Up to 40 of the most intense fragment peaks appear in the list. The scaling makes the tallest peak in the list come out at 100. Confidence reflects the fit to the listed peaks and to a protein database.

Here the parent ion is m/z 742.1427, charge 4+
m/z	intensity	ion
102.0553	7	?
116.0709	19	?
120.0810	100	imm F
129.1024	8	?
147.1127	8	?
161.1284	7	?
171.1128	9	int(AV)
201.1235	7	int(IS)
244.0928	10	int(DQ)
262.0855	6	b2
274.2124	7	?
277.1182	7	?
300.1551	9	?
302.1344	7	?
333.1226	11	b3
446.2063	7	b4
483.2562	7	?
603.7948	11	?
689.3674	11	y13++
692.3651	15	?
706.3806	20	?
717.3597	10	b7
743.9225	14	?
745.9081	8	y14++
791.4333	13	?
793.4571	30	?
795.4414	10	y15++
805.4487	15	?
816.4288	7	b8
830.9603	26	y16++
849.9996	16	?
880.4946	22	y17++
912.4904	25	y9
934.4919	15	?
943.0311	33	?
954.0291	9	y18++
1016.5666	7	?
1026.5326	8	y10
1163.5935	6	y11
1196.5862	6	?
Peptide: M(+15.99)NAISLAVDQFVAVLTIHNPPANALSSR - 0.99
Chemical formula: C130H213N37O40S | Monoisotopic mass: 2964.5491 Da | Mass error: -2.5 ppm | Bonds covered: 14 of 27 | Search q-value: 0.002 | Taxon: Bacillus subtilis | Stretches of unproven order: M1-N2, S5-A7, D9-Q10, T16-I17, P20-R28

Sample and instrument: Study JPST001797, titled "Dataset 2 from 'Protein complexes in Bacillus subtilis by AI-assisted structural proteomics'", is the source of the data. Organism of origin: Bacillus subtilis subsp. subtilis str. 168. Whole-cell crosslinking mass spectrometry maps protein-protein interactions in Bacillus subtilis. Cells were crosslinked in suspension with the cleavable crosslinker DSSO, lysed, and this dataset covers the cell debris (insoluble) proteome, digested, enriched and fractionated by strong cation exchange and peptide size exclusion chromatography. Interactions were used to validate AlphaFold-Multimer structural models. The sample: strain: 168; material: cell debris (insoluble fraction); treatment: in-cell crosslinking with DSSO; fraction: SCX 2, SEC 6. The digestion used trypsin. Recorded on Q Exactive HF.